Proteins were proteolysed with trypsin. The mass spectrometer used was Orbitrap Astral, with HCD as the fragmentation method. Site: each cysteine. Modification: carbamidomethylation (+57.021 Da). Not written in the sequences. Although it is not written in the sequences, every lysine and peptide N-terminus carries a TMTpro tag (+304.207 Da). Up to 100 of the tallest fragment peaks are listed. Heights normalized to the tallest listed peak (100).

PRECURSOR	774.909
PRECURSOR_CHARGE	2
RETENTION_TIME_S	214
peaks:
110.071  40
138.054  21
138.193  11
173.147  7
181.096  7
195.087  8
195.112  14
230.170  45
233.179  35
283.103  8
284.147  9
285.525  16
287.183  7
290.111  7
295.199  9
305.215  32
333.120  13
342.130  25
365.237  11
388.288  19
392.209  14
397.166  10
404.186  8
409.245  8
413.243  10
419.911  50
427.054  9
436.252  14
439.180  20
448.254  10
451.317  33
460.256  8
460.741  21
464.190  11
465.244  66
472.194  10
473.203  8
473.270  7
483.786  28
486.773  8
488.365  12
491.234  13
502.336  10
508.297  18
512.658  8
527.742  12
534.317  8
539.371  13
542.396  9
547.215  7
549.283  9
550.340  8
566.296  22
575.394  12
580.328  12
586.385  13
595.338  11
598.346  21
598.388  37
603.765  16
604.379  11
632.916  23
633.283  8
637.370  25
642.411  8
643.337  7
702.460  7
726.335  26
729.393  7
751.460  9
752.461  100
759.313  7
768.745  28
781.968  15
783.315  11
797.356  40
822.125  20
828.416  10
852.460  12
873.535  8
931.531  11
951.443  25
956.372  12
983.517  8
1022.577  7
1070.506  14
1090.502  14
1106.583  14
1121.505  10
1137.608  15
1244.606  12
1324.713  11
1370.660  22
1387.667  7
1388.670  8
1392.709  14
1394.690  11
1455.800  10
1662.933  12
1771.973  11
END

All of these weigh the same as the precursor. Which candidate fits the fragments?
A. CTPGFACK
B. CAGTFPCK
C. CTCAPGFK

Answer: C

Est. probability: 98%
Annotated peaks:
305.22: whole tag
333.12: int(TCA)
451.32: y1
465.24: b1
566.30: b2
598.39: y2
726.34: b3
752.46: y4
797.36: b4
951.44: b6
983.52: y6